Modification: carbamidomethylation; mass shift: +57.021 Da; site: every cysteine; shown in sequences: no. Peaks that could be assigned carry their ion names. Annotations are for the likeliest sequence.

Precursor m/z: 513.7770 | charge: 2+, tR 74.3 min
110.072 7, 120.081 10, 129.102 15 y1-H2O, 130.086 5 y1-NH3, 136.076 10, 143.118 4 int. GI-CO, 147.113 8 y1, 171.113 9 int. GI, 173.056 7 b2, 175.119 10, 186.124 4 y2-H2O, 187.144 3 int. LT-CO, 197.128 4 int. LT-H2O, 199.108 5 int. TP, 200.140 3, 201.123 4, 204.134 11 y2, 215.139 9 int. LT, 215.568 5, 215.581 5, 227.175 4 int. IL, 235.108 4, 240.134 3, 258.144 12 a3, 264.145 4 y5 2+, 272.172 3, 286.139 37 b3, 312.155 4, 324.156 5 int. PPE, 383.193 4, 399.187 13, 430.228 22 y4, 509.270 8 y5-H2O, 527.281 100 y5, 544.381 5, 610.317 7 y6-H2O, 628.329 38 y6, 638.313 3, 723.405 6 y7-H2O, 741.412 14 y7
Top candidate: DGILTPPEGK
Match confidence: confident
Could also be: none
Modified residues: none
Molecular formula: C45H75N11O16
Calculated mass: 1025.5393 Da
Bond coverage: 7 of 9
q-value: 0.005
Order not fixed by the main ion series: D1-G2, P7-E8

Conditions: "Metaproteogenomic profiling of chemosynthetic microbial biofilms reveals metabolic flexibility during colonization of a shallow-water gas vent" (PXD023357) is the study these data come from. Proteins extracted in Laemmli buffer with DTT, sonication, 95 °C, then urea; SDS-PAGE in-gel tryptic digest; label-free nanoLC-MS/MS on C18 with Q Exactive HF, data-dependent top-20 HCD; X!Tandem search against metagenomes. Enzyme used for proteolysis: trypsin.